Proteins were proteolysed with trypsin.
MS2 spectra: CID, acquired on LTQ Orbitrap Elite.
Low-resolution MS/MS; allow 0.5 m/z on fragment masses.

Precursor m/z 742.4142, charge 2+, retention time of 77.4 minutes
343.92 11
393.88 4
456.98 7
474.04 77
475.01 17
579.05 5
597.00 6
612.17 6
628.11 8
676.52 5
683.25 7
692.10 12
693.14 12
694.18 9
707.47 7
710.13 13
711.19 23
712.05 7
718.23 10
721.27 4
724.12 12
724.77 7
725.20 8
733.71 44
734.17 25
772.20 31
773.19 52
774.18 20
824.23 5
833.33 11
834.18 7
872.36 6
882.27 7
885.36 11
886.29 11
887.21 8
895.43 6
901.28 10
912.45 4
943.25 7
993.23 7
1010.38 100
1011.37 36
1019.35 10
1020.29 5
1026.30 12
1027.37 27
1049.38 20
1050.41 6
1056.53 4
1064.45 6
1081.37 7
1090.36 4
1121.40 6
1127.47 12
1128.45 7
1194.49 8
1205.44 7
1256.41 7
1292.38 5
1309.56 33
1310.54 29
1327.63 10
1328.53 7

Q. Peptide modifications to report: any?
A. Modifications to report: none.

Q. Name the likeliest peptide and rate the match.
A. RAEALAVLADALDR (secure, 99%)

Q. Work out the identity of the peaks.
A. 474.04 -> y4, 773.19 -> y7, 872.36 -> y8, 943.25 -> y9, 1056.53 -> y10, 1127.47 -> y11, 1256.41 -> y12, 1327.63 -> y13, 612.17 -> b6, 711.19 -> b7, 824.23 -> b8, 895.43 -> b9, 1010.38 -> b10, 1081.37 -> b11, 1194.49 -> b12, 1309.56 -> b13, 456.98 -> y4-NH3, 693.14 -> b7-H2O, 1064.45 -> b11-NH3, 683.25 -> a7, 733.71 -> precursor-H2O 2+, 475.01 -> y4 13C, 712.05 -> b7 13C, 774.18 -> y7 13C, 1011.37 -> b10 13C, 1128.45 -> y11 13C, 1328.53 -> y13 13C

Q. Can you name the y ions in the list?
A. y4, y7, y8, y9, y10, y11, y12 and y13.

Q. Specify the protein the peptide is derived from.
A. Apple domain-containing protein (GGI64_004823, A0A7Z0E280, Rhizobium leguminosarum), residues 220 to 233; number of other genes with the same peptide: 6.

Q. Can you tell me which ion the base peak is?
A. m/z 1010.38 represents b10, namely the first 10 residues (RAEALAVLAD), charge 1+.

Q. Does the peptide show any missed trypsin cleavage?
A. No cut occurred after R1, so the count is 1.